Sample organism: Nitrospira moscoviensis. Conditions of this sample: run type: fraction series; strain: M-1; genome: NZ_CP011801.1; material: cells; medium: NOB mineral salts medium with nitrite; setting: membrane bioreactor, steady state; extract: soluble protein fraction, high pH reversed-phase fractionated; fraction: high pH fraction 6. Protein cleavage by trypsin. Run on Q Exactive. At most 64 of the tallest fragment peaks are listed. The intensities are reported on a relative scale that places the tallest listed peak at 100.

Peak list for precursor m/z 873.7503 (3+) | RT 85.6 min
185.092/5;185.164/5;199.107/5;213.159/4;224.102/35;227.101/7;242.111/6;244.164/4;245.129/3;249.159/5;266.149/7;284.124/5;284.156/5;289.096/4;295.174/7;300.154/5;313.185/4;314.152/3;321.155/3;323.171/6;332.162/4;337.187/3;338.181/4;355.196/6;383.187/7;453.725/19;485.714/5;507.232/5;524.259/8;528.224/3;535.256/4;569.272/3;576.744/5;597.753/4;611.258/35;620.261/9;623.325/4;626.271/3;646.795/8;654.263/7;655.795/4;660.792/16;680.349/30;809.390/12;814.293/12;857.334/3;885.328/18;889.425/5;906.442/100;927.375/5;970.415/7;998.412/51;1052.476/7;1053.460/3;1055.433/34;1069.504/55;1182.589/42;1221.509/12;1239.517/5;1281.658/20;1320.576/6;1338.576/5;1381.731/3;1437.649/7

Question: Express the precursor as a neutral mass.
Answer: First m/z − 1.00728, then × 3: 2618.229 Da.

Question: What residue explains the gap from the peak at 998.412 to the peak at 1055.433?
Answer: Taking the difference yields 57.021, in agreement with glycine (G), residue mass 57.021.

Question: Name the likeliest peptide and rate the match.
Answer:
1. AGC[Carbamidomethyl]LDHC[Carbamidomethyl]ALGPSVVIYPEGVWYR, firm, 99%

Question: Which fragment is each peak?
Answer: 906.442 = y7, 1069.504 = y8, 998.412 = b9, 1182.589 = y9, 611.258 = b12-H2O²⁺, 224.102 = internal-GPS-H2O, 1055.433 = b10, 680.349 = y5, 1281.658 = y10, 453.725 = y7²⁺, 885.328 = b8, 660.792 = b13-H2O²⁺, 1221.509 = b12-H2O, 814.293 = b7, 809.390 = y6, 620.261 = b12²⁺, 524.259 = y3, 654.263 = b6, 1437.649 = b14, 970.415 = a9, 1052.476 = y8-NH3, 227.101 = internal-PE, 242.111 = internal-GPS, 355.196 = internal-LGPS, 1320.576 = b13-H2O, 1239.517 = b12, 185.164 = internal-VI-CO, 1338.576 = b13, 199.107 = internal-PE-CO, 185.092 = internal-PS, 576.744 = b11²⁺, 284.124 = internal-PEG, 507.232 = y3-NH3, 623.325 = y4, 338.181 = y2, 289.096 = b3, 213.159 = internal-VI, 332.162 = y5-NH3²⁺, 535.256 = y8²⁺, 528.224 = b10²⁺, 321.155 = y2-NH3, 569.272 = internal-PEGVW, 857.334 = a8, 626.271 = a6

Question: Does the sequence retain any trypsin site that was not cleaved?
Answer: No site was missed.

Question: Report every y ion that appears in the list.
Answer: y2, y3, y4, y5, y6, y7, y8, y9 and y10.

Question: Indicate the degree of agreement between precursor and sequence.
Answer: -4.6 ppm, based on a calculated m/z of 873.7543.